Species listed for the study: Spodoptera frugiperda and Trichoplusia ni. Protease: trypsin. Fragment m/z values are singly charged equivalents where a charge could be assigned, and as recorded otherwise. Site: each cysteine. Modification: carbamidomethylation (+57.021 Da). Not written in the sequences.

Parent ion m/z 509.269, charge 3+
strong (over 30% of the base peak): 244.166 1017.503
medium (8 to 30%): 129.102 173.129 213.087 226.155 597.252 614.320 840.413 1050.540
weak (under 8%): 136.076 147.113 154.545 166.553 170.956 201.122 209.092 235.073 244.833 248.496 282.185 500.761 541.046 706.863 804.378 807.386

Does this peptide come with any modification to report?
Yes, specifically oxidation on M3.

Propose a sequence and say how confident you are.
1. LSM(ox)KPLPEGTPDPK: 0.99

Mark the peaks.
147.11: y1+ +K; 244.17: y2+ +P; 614.32: y6+; 840.41: y8+ +PE; 1050.54: y10+ +PL; 706.86: y13++ +SM(ox)K; 201.12: b2+ +LS; 129.10: y1-H2O+; 226.16: y2-H2O+; 173.13: a2+; 213.09: internal PD; 235.07: internal SM(ox); 597.25: internal PEGTPD

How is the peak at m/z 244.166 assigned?
Identity of m/z 244.166: y2+ - the last 2 residues (PK), charge 1+.

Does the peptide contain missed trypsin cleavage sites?
Missed sites: 0.